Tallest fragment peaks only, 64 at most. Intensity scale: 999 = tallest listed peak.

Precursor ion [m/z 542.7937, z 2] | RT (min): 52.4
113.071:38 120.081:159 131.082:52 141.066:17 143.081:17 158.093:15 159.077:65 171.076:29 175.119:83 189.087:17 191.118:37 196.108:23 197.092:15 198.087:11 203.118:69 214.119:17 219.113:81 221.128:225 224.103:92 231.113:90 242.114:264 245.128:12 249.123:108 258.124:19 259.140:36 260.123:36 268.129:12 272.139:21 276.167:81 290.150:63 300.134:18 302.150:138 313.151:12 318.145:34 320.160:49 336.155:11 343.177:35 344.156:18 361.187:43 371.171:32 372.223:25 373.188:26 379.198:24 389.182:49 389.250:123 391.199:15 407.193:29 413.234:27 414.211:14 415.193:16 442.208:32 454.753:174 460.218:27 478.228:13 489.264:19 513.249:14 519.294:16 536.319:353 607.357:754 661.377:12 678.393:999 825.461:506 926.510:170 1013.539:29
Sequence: ASTFAAFLTR [0.99]
Chemical formula: C50H77N13O14
Monoisotopic mass: 1083.5713 Da
Share of listed intensity explained: 89%
Bonds covered: 9 of 9
Source protein: Transketolase-like protein 1 (TKTL1, P51854)
Position in protein: 360-369
Protein's organism: Homo sapiens
Observed mass: 1083.573 Da
Fragment matches: imm. F at 120.081, a2 at 131.082, b2-H2O at 141.066, int AA at 143.081, y1-NH3 at 158.093, b2 at 159.077, int ST-H2O at 171.076, y1 at 175.119, int ST at 189.087, int FA-CO at 191.118, int FA at 219.113, int TF-CO at 221.128, int TF-H2O at 231.113, b3-H2O at 242.114, int TF at 249.123, y2-NH3 at 259.140, b3 at 260.123, y2 at 276.167, int FAA at 290.150, int TFA-H2O at 302.150, int STF-H2O at 318.145, int TFA at 320.160, int STF at 336.155, y3-NH3 at 372.223, a4 at 379.198, b4-H2O at 389.182, y3 at 389.250, int TFAA at 391.199, b4 at 407.193, y7^2 at 413.234, y8-H2O^2 at 454.753, b5-H2O at 460.218, b5 at 478.228, y4-NH3 at 519.294, y4 at 536.319, y5 at 607.357, y6 at 678.393, y7 at 825.461, y8 at 926.510, y9 at 1013.539

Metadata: This one is from Homo sapiens. The experiment used HCD for fragmentation.